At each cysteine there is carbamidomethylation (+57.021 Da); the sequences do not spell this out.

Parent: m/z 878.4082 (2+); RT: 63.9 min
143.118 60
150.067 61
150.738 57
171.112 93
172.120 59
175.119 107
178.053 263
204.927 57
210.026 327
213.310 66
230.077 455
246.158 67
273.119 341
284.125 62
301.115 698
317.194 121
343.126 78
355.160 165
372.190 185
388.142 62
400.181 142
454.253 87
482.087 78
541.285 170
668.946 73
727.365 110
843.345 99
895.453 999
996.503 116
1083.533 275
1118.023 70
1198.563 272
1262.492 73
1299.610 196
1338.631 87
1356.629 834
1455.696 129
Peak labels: 175.119 (y1) | 246.158 (y2) | 317.194 (y3) | 454.253 (y4) | 541.285 (y5) | 727.365 (y6) | 895.453 (y8) | 996.503 (y9) | 1083.533 (y10) | 1198.563 (y11) | 1299.610 (y12) | 1356.629 (y13) | 1455.696 (y14) | 230.077 (b3) | 301.115 (b4) | 400.181 (b5) | 1338.631 (y13-H2O) | 843.345 (b10-H2O) | 273.119 (a4) | 372.190 (a5) | 143.118 (int. AV-CO) | 171.112 (int. AV)
Putative peptide: GGDAVGTDSTPAWSHAAR (0.99)
Mods: none | Elemental formula: C73H110N24O27 | Calculated monoisotopic mass: 1754.7972 Da | Intensity explained: 78% | From protein: Uncharacterized protein (LtaPh_3408100, A0A640KRK2) | Location: 224-241 | Organism: Leishmania tarentolae

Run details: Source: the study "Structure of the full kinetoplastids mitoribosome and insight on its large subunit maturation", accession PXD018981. The study's record names Leishmania tarentolae and Trypanosoma cruzi cruzi. Enzymatic digestion was performed using trypsin. The spectra come from Q Exactive, and fragmentation was by HCD.